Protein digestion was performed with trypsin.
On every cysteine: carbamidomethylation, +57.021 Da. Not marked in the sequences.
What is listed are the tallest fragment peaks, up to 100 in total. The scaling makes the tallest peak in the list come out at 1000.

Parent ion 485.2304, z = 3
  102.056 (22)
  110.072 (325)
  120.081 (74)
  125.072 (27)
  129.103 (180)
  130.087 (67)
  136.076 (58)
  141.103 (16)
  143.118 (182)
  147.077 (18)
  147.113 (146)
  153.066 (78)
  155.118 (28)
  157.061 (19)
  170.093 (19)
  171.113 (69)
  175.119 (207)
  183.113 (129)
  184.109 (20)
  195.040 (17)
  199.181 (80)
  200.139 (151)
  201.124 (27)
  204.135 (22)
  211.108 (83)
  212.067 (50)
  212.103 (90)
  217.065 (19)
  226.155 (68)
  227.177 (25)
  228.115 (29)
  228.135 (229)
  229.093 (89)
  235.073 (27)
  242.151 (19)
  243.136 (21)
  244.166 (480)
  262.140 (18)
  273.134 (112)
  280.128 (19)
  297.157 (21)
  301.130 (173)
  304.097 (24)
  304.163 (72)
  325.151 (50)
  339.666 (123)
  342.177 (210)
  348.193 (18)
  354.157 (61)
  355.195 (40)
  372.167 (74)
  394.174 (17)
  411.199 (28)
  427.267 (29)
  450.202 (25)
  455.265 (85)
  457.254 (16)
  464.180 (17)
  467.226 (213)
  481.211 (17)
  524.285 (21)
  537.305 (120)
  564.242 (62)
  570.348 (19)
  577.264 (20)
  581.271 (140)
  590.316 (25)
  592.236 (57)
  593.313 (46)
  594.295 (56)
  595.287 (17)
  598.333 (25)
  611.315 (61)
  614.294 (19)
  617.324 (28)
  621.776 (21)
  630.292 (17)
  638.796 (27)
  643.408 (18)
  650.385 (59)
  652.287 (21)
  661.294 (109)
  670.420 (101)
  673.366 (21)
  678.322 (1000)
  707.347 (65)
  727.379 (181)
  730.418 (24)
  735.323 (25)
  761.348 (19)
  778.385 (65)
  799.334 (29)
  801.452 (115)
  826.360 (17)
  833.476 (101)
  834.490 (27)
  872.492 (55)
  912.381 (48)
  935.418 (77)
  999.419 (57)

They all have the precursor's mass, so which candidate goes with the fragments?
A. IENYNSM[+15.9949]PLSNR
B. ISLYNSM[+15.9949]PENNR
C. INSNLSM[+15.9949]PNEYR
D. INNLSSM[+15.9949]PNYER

Choice D (INNLSSM[+15.9949]PNYER). Counting the matched b and y ions gives 2 for A, 2 for B, 7 for C and 11 for D.

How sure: 99%
Explained peaks:
102.056 immonium E
136.076 immonium Y
175.119 y1
200.139 a2
211.108 b2-17
228.135 b2
304.163 y2
325.151 b3-17
339.666 y5^2
342.177 b3
427.267 a4
450.202 y3-17
455.265 b4
467.226 y3
524.285 b5-18
564.242 y4-17
581.271 y4
611.315 b6-18
661.294 y5-17
678.322 y5
912.381 y7
935.418 y8-64
999.419 y8
Apparently also in the isolation window: HYAILEPK, charge 2, m/z 485.77; its peaks: y1 147.113, y2 244.166, b2 301.130, b3 372.167, b5 598.333, b6 727.379, y7 833.476